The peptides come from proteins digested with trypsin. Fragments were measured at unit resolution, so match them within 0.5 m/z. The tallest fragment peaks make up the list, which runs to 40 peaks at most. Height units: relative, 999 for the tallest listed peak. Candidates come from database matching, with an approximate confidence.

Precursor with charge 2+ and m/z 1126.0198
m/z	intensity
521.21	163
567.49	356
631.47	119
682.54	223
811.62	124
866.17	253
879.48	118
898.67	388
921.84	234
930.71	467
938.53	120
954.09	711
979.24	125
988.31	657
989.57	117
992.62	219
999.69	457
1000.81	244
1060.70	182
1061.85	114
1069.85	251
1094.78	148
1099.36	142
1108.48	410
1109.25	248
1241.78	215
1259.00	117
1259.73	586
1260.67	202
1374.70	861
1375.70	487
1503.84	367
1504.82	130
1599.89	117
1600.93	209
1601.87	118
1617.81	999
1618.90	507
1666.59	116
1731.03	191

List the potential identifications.
LYDEINEDEMTSEDYLK[+8.0142]K[+8.0142]
ID confidence: 0.99

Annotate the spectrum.
- y13, 1617.81
- y11, 1374.70
- y16++, 988.31
- y10, 1259.73
- y13 isotope, 1618.90
- y11 isotope, 1375.70
- y15++, 930.71
- y8, 999.69
- y7, 898.67
- y12, 1503.84
- y4, 567.49
- y14++, 866.17
- y17++, 1069.85
- y8 isotope, 1000.81
- y5, 682.54
- b8, 992.62
- y10-H2O, 1241.78
- y13-NH3, 1600.93
- y10 isotope, 1260.67
- y14, 1731.03
- y17-H2O++, 1060.70
- b4, 521.21
- y12 isotope, 1504.82
- y16-H2O++, 979.24
- y6, 811.62
- y13-NH3 isotope, 1601.87
- y13-H2O, 1599.89

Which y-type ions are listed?
y4, y5, y6, y7, y8, y10, y11, y12, y13, y14, y15, y16 and y17.

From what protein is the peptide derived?
Uncharacterized protein (NWMN_1374, A0A0H3KCT4), residues 189 to 206.

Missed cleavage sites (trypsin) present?
It has none.

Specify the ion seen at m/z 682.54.
Peak at m/z 682.54, assigned y5: the last 5 residues (DYLKK), charge 1+.